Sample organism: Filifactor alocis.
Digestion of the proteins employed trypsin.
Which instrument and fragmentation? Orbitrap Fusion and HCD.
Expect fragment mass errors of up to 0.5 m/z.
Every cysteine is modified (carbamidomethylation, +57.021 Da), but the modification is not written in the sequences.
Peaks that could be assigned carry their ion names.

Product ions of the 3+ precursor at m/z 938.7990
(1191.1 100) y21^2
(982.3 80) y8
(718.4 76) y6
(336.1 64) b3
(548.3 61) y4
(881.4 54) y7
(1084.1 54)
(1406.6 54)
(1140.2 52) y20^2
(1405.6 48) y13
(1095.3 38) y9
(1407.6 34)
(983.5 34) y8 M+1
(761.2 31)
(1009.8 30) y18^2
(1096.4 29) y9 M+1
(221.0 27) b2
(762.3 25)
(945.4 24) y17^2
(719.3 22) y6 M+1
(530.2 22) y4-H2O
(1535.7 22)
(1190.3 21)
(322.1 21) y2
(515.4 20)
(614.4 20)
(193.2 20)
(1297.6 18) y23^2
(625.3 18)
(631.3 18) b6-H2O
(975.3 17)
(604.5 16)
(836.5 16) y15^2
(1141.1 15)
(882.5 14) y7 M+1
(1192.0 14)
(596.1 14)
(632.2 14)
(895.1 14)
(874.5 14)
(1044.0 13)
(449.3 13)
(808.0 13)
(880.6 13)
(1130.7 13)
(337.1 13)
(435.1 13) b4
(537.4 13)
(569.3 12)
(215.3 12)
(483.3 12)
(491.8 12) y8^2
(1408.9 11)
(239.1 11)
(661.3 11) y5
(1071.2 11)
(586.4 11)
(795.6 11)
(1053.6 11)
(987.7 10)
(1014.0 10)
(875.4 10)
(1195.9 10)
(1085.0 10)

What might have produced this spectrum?
GYDVTIFEAFHEPGGVLTYGIPEFR (confident)